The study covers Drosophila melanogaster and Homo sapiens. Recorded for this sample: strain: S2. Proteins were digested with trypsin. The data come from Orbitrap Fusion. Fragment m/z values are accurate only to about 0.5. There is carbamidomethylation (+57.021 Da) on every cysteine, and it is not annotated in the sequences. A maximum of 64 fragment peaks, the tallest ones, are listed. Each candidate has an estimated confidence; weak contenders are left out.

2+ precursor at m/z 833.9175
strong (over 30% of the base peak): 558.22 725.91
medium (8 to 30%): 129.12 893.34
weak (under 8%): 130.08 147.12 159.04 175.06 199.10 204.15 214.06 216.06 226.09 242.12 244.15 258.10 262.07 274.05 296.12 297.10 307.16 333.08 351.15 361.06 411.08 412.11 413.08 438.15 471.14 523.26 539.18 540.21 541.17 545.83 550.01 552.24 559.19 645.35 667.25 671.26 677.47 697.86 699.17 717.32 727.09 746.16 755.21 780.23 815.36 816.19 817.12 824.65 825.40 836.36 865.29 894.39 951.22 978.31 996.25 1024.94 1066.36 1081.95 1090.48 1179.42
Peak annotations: [(129.12, "y1-H2O"), (147.12, "y1"), (262.07, "y2"), (296.12, "b3-H2O"), (333.08, "y3"), (411.08, "b4"), (540.21, "y5-H2O"), (558.22, "y5"), (559.19, "y5+i"), (671.26, "y6"), (725.91, "y13²⁺"), (755.21, "b7"), (865.29, "b8-H2O"), (978.31, "b9-H2O")]
Peptide call: ESPPTDQQIIPQADK [secure]
Molecular formula: C71H115N19O27 | Calculated mass: 1665.8210 Da | Precursor mass error: -0.3 ppm | Bond coverage: 8 of 14 | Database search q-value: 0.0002